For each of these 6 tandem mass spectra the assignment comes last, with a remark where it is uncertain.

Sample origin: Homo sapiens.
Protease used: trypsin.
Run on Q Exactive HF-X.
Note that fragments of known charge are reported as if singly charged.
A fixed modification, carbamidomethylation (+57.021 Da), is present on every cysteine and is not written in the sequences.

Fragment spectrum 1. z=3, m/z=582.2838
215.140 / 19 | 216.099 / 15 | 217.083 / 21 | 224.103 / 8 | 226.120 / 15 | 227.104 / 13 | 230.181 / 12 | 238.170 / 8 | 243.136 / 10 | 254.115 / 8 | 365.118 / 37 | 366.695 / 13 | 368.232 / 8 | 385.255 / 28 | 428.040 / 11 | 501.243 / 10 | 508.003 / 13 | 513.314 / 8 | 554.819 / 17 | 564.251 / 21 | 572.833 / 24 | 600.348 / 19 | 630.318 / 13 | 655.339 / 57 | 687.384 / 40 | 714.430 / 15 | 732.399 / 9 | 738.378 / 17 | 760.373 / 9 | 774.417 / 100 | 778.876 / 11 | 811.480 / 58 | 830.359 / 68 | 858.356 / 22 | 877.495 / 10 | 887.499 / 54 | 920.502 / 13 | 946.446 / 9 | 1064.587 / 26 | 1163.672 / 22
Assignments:
385.26 → y3
513.31 → y4
600.35 → y5
687.38 → y6
774.42 → y7
887.50 → y8
216.10 → b2
858.36 → b7
368.23 → y3-NH3
564.25 → b5-H3PO4
760.37 → b7-H3PO4
830.36 → a7
Ranking:
1) SQQHT[Phospho]PVLSSSQPLR (prob. 95%)
From protein: TATA box-binding protein-associated factor RNA polymerase I subunit C (TAF1C, Q15572)
Residues the ladder does not order: S1-Q2, Q3-V7, P13-R15

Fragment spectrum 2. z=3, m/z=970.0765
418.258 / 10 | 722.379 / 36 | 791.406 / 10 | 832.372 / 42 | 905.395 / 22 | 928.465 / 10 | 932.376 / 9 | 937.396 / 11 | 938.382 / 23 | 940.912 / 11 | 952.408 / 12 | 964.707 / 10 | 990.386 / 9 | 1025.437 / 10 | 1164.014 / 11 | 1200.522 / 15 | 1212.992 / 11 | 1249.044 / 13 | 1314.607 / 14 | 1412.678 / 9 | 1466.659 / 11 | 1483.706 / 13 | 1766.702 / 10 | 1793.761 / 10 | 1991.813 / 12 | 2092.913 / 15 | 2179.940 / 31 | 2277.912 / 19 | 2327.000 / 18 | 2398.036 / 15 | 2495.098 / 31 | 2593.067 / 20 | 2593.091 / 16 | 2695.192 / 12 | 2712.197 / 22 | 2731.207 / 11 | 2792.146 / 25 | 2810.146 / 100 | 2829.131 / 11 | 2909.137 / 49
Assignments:
952.41 → y8
2277.91 → y20
1212.99 → y21++
2593.07 → y23
1793.76 → y16-H3PO4
2092.91 → y19-H3PO4
2179.94 → y20-H3PO4
2327.00 → y21-H3PO4
1164.01 → y21-H3PO4++
2398.04 → y22-H3PO4
2495.10 → y23-H3PO4
Ranking:
1) SDLPAFSAEVEEES[Phospho]EAGKESEETETK (prob. 60%)
2) SDLPAFS[Phospho]AEVEEESEAGKESEETETK (prob. 10%)
3) SDLPAFSAEVEEESEAGKES[Phospho]EETETK (prob. 10%)
4) another sequence or form (prob. 20%)
These differ only in where the modification sits.

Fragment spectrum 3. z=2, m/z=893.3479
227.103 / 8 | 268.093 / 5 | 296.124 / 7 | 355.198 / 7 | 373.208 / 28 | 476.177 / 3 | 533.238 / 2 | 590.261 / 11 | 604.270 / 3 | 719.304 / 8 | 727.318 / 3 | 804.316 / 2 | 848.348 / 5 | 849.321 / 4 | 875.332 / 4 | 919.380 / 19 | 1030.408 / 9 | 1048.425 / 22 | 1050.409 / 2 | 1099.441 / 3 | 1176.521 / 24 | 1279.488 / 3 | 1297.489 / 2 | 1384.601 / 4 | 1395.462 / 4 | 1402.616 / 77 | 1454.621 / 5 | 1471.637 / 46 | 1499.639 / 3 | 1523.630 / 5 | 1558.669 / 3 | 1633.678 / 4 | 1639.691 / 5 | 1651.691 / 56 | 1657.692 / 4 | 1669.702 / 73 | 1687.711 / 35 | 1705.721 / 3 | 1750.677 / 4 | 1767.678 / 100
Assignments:
373.21 → y3
533.24 → y4
590.26 → y5
719.30 → y6
848.35 → y7
919.38 → y8
1048.43 → y9
1176.52 → y10
1402.62 → y12
355.20 → y3-H2O
1030.41 → y9-H2O
1384.60 → y12-H2O
1471.64 → y13-H3PO4
1558.67 → y14-H3PO4
227.10 → int(PE)
Ranking:
1) ESS[Phospho]PEKEAEEGCPEK (prob. 60%)
2) ES[Phospho]SPEKEAEEGCPEK (prob. 40%)
These differ only in where the modification sits.
From protein: 17S U2 SnRNP complex component HTATSF1 (HTATSF1, O43719)

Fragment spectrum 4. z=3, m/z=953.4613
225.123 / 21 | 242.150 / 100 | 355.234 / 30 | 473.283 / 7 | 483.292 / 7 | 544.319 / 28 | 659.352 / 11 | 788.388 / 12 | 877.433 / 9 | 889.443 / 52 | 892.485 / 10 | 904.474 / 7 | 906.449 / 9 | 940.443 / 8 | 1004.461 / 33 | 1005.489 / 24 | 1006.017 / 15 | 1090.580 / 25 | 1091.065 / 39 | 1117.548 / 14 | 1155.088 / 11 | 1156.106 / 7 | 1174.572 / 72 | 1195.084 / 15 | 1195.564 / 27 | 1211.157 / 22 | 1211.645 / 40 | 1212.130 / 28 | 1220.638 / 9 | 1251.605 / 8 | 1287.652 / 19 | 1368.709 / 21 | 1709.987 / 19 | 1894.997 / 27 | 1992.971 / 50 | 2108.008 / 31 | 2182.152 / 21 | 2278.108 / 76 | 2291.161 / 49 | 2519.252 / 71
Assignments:
473.28 → y4
544.32 → y5
659.35 → y6
788.39 → y7
889.44 → y8
1004.46 → y9
1117.55 → y10
1174.57 → y11
1287.65 → y12
242.15 → b2
355.23 → b3
483.29 → b4
940.44 → y17-H3PO4++
1992.97 → y18-H3PO4
2108.01 → y19-H3PO4
2278.11 → y21-H3PO4
2519.25 → y23-H3PO4
225.12 → b2-NH3
Ranking:
1) LQLQGLDLS[Phospho]S[Phospho]RSLLGIDTEDAIQGR (prob. 40%)
2) LQLQGLDLS[Phospho]SRS[Phospho]LLGIDTEDAIQGR (prob. 30%)
3) LQLQGLDLSS[Phospho]RS[Phospho]LLGIDTEDAIQGR (prob. 30%)
These differ only in where the modification sits.
From protein: Centromere protein F (CENPF, P49454)

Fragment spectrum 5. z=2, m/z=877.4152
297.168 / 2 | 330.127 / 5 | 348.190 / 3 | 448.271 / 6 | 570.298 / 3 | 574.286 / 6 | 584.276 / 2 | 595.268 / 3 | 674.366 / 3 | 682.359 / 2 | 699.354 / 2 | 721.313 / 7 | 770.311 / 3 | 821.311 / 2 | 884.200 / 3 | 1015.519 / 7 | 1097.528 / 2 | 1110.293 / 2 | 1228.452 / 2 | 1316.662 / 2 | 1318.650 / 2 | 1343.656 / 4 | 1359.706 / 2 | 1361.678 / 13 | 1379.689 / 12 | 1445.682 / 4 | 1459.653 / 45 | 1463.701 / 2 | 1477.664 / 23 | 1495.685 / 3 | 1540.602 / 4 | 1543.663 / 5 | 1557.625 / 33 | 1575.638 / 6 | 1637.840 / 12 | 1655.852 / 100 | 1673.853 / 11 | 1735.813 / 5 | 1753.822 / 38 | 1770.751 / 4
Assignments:
1015.52 → y11
1359.71 → y15
297.17 → b3-H3PO4
721.31 → b7-H2O
1753.82 → precursor
Ranking:
1) RAS[Phospho]SASVPAVGASAEGTR (prob. 40%)
2) RASSAS[Phospho]VPAVGASAEGTR (prob. 10%)
3) RASS[Phospho]ASVPAVGASAEGTR (prob. 5%)
4) another sequence or form (prob. 45%)
These differ only in where the modification sits.

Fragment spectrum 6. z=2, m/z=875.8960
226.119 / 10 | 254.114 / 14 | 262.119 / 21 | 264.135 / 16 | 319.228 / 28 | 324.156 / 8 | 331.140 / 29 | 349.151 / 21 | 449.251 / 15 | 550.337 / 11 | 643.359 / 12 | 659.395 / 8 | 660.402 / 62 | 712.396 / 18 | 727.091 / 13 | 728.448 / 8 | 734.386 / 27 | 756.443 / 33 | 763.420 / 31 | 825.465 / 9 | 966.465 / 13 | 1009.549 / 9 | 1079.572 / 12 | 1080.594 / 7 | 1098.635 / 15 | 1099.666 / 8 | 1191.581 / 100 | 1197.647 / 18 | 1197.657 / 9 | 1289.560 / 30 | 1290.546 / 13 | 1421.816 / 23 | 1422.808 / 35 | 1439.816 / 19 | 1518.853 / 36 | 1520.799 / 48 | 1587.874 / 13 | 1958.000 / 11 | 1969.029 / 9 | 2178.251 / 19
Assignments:
734.39 → y6
1289.56 → y10
262.12 → b2
349.15 → b3
966.47 → y8-H3PO4
1191.58 → y10-H3PO4
331.14 → b3-H2O
Ranking:
1) FNSLPQYS[Phospho]PVTFDR (prob. 90%)
From protein: HMG box transcription factor BBX (BBX, Q8WY36)
Residues the ladder does not order: F1-N2, P5-S8, P9-R14